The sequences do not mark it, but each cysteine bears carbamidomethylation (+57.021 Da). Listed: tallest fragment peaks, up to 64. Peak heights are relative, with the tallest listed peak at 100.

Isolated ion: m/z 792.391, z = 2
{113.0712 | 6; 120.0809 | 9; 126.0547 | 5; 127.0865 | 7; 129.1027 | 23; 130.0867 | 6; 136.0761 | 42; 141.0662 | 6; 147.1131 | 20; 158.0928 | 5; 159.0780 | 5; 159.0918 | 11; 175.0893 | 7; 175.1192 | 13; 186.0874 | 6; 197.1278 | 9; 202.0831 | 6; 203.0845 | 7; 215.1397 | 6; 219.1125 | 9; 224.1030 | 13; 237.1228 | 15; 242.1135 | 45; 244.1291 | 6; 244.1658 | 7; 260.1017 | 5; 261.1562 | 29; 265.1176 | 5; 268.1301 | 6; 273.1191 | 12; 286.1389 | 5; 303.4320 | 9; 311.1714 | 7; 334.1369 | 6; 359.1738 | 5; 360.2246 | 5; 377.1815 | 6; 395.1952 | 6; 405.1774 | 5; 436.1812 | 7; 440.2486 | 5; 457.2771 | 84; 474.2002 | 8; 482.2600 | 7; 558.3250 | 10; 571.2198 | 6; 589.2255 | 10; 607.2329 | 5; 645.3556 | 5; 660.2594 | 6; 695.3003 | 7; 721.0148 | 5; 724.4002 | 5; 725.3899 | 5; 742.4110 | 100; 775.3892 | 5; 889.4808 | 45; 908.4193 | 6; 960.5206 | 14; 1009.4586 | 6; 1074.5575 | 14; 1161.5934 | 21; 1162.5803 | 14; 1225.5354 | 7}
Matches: {"ASTYSNAFPSTPVNK": "99%"}
PTMs: none; Share of listed intensity explained: 76%; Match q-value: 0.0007; Protein match: Sucrase-isomaltase, intestinal (Mgam, A0A571BF69); Taxon: Mus musculus; Stretches of unproven order: A1-S2, T3-Y4
Explained peaks:
{113.0712 | 6 n/a; 120.0809 | 9 imm(F); 126.0547 | 5 n/a; 127.0865 | 7 n/a; 129.1027 | 23 y1-H2O; 130.0867 | 6 y1-NH3; 136.0761 | 42 imm(Y); 141.0662 | 6 b2-H2O; 147.1131 | 20 y1; 158.0928 | 5 NA-CO internal; 159.0780 | 5 b2; 159.0918 | 11 n/a; 175.0893 | 7 n/a; 175.1192 | 13 n/a; 186.0874 | 6 NA internal; 197.1278 | 9 PV internal; 202.0831 | 6 SN internal; 203.0845 | 7 n/a; 215.1397 | 6 n/a; 219.1125 | 9 AF internal; 224.1030 | 13 n/a; 237.1228 | 15 TY-CO internal; 242.1135 | 45 b3-H2O; 244.1291 | 6 y2-NH3; 244.1658 | 7 n/a; 260.1017 | 5 n/a; 261.1562 | 29 y2; 265.1176 | 5 TY internal; 268.1301 | 6 PST-H2O internal; 273.1191 | 12 SNA internal; 286.1389 | 5 PST internal; 303.4320 | 9 n/a; 311.1714 | 7 PVN internal; 334.1369 | 6 n/a; 359.1738 | 5 n/a; 360.2246 | 5 y3; 377.1815 | 6 n/a; 395.1952 | 6 n/a; 405.1774 | 5 b4-H2O; 436.1812 | 7 YSNA internal; 440.2486 | 5 y4-NH3; 457.2771 | 84 y4; 474.2002 | 8 n/a; 482.2600 | 7 PSTPV internal; 558.3250 | 10 y5; 571.2198 | 6 n/a; 589.2255 | 10 n/a; 607.2329 | 5 b6-NH3; 645.3556 | 5 y6; 660.2594 | 6 n/a; 695.3003 | 7 b7; 721.0148 | 5 n/a; 724.4002 | 5 y7-H2O; 725.3899 | 5 y7-NH3; 742.4110 | 100 y7; 775.3892 | 5 n/a; 889.4808 | 45 y8; 908.4193 | 6 n/a; 960.5206 | 14 y9; 1009.4586 | 6 n/a; 1074.5575 | 14 y10; 1161.5934 | 21 y11; 1162.5803 | 14 n/a; 1225.5354 | 7 n/a}

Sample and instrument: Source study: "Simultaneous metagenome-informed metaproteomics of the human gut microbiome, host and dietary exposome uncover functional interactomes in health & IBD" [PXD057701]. The study covers Homo sapiens and Mus musculus. Proteins were digested with trypsin. Precursor fragmentation: HCD.